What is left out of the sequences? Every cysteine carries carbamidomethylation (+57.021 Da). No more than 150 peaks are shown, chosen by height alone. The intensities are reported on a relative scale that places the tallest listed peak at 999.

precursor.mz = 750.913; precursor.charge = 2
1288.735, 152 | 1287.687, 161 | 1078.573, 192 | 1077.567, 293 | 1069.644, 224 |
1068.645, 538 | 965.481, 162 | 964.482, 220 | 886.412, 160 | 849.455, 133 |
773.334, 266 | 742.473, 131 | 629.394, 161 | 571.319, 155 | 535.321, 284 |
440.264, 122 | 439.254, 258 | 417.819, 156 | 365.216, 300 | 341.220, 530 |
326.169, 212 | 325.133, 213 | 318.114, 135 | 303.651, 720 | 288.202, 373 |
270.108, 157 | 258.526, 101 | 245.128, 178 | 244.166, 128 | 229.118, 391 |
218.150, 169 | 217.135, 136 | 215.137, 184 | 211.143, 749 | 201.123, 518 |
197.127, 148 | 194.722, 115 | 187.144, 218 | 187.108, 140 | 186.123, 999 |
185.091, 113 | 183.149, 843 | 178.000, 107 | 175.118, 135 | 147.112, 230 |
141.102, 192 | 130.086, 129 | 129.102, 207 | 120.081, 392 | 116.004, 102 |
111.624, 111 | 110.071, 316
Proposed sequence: NVPLLDWQGIFAK
Probability: 99%
Not ruled out: n/a
Molecular formula: C72H109N17O18
Intensity explained: 35%
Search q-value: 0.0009
From protein: Endogenous retroviral envelope protein HEMO (ERVMER34-1, Q9H9K5)
Species: Homo sapiens
Order taken from the database: N1-V2, P3-L4, W7-Q8, G9-I10
Explained peaks:
120.081 imm. F
129.102 y1-H2O
130.086 y1-NH3
147.112 y1
186.123 a2
201.123 y2-NH3
218.150 y2
365.216 y3
439.254 internal PLLD
535.321 y5
849.455 y7
964.482 y8
965.481 y8+i
1077.567 y9
1078.573 y9+i
1287.687 y11

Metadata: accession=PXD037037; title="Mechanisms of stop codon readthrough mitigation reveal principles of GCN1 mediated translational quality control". Species listed for the study: Caenorhabditis elegans and Homo sapiens. Proteins were subjected to digestion with trypsin. Note that the data were acquired on Q Exactive HF with HCD fragmentation.